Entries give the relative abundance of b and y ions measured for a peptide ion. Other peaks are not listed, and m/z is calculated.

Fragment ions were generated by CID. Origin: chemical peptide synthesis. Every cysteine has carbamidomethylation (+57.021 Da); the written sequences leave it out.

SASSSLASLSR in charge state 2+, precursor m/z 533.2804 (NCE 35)
-----
m_z = 159.076; rel = 78; assignment = b2
m_z = 175.119; rel = 78; assignment = y1
m_z = 246.108; rel = 118; assignment = b3
m_z = 262.151; rel = 235; assignment = y2
m_z = 333.140; rel = 78; assignment = b4
m_z = 367.214; rel = 59; assignment = y7^2
m_z = 375.235; rel = 235; assignment = y3
m_z = 410.730; rel = 39; assignment = y8^2
m_z = 420.173; rel = 176; assignment = b5
m_z = 454.246; rel = 999; assignment = y9^2
m_z = 462.267; rel = 705; assignment = y4
m_z = 489.764; rel = 98; assignment = y10^2
m_z = 604.294; rel = 235; assignment = b7
m_z = 646.388; rel = 803; assignment = y6
m_z = 691.326; rel = 98; assignment = b8
m_z = 733.420; rel = 607; assignment = y7
m_z = 804.410; rel = 78; assignment = b9
m_z = 820.452; rel = 333; assignment = y8
m_z = 891.442; rel = 39; assignment = b10
m_z = 907.484; rel = 450; assignment = y9
-----

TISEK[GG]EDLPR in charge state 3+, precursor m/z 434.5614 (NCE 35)
-----
m_z = 215.139; rel = 90; assignment = b2
m_z = 272.172; rel = 50; assignment = y2
m_z = 385.256; rel = 30; assignment = y3
m_z = 401.701; rel = 10; assignment = b6^2
m_z = 459.214; rel = 20; assignment = b7^2
m_z = 500.283; rel = 50; assignment = y4
m_z = 515.756; rel = 20; assignment = b8^2
m_z = 544.273; rel = 999; assignment = y8^2
m_z = 600.815; rel = 10; assignment = y9^2
m_z = 629.325; rel = 20; assignment = y5
-----

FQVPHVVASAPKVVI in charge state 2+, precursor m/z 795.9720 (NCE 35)
-----
m_z = 276.134; rel = 170; assignment = b2
m_z = 375.203; rel = 120; assignment = b3
m_z = 458.334; rel = 20; assignment = y4
m_z = 483.264; rel = 20; assignment = b9^2
m_z = 555.386; rel = 180; assignment = y5
m_z = 560.348; rel = 30; assignment = y11^2
m_z = 567.309; rel = 30; assignment = b11^2
m_z = 609.314; rel = 270; assignment = b5
m_z = 626.424; rel = 60; assignment = y6
m_z = 631.356; rel = 50; assignment = b12^2
m_z = 658.408; rel = 110; assignment = y13^2
m_z = 680.890; rel = 849; assignment = b13^2
m_z = 708.383; rel = 230; assignment = b6
m_z = 713.456; rel = 80; assignment = y7
m_z = 722.438; rel = 30; assignment = y14^2
m_z = 730.425; rel = 999; assignment = b14^2
m_z = 784.493; rel = 90; assignment = y8
m_z = 807.451; rel = 130; assignment = b7
m_z = 878.488; rel = 150; assignment = b8
m_z = 883.561; rel = 160; assignment = y9
m_z = 965.520; rel = 120; assignment = b9
m_z = 982.630; rel = 50; assignment = y10
m_z = 1036.557; rel = 380; assignment = b10
m_z = 1119.688; rel = 20; assignment = y11
m_z = 1216.741; rel = 549; assignment = y12
m_z = 1261.705; rel = 40; assignment = b12
m_z = 1315.810; rel = 70; assignment = y13
-----

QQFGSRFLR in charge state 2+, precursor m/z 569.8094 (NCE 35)
-----
m_z = 175.119; rel = 428; assignment = y1
m_z = 435.271; rel = 428; assignment = y3
m_z = 441.751; rel = 285; assignment = y7^2
m_z = 505.780; rel = 285; assignment = y8^2
m_z = 548.246; rel = 143; assignment = b5
m_z = 882.494; rel = 143; assignment = y7
m_z = 964.500; rel = 999; assignment = b8
-----